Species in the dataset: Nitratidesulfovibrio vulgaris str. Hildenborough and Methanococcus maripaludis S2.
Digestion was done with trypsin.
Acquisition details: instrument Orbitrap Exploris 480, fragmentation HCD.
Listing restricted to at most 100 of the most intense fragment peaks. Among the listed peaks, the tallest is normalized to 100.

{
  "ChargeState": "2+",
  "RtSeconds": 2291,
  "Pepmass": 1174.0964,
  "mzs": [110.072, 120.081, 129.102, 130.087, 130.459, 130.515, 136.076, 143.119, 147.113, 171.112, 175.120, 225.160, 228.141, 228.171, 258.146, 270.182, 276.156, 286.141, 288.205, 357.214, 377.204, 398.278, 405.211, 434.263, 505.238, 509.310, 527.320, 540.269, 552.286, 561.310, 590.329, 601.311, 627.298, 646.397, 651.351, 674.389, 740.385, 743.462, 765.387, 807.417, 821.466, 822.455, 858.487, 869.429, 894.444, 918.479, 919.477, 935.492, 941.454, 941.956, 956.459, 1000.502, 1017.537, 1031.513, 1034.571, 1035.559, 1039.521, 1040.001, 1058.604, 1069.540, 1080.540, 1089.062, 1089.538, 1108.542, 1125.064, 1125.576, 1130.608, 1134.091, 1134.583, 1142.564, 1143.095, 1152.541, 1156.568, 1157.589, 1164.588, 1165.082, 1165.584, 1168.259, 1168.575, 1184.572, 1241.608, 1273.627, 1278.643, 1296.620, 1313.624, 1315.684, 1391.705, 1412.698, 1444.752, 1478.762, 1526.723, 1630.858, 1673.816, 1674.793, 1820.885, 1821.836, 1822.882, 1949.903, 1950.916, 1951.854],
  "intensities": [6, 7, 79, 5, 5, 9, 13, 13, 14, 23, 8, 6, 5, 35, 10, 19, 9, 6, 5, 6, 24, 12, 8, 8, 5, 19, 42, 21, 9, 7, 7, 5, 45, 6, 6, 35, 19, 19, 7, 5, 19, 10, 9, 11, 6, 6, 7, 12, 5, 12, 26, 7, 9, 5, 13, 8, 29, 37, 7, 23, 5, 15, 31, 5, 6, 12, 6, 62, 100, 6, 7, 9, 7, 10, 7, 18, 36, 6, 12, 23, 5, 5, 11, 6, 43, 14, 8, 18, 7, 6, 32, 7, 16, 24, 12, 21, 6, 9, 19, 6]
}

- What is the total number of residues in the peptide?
  Number of residues: 20.

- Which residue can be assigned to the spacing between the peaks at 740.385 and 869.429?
  A gap of 129.044 fits glutamate (E), residue mass 129.043.

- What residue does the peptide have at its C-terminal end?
  K, lysine.

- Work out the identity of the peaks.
  y1 +K: 147.11
y2 +E: 276.16
y3 +T: 377.20
y4 +Y: 540.27
y5 +S: 627.30
y6 +L: 740.39
y7 +E: 869.43
y8 +S: 956.46
y9 +L: 1069.54
y10 +D: 1184.57
y11 +E: 1313.62
y12 +V: 1412.70
y13 +N: 1526.72
y14 +F: 1673.82
y15 +F: 1820.89
y16 +E: 1949.90
y17^2+ +K: 1039.52
b2 +AV: 171.11
b3 +V: 270.18
b4 +K: 398.28
b5 +E: 527.32
b6 +F: 674.39
b7 +F: 821.47
b8 +N: 935.49
b9 +V: 1034.57
b11 +ED: 1278.64
b12 +L: 1391.71
b13 +S: 1478.76
y1-H2O: 129.10
y1-NH3: 130.09
y2-H2O: 258.15
y18-NH3^2+: 1080.54
b5-H2O: 509.31
b8-NH3: 918.48
b9-NH3: 1017.54
a2: 143.12
a6: 646.40
prec-H2O^2+: 1165.08
prec-NH3^2+: 1165.58
internal-VK: 228.17
internal-VKE: 357.21
internal-KEFF: 552.29
Imm-F: 120.08
Imm-Y: 136.08
b8-NH3 M+1: 919.48
y16 M+1: 1950.92

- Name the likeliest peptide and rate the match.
    AVVKEFFNVEDLSELSYTEK (very high, 99%)

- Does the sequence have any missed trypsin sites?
  1 missed, following K4.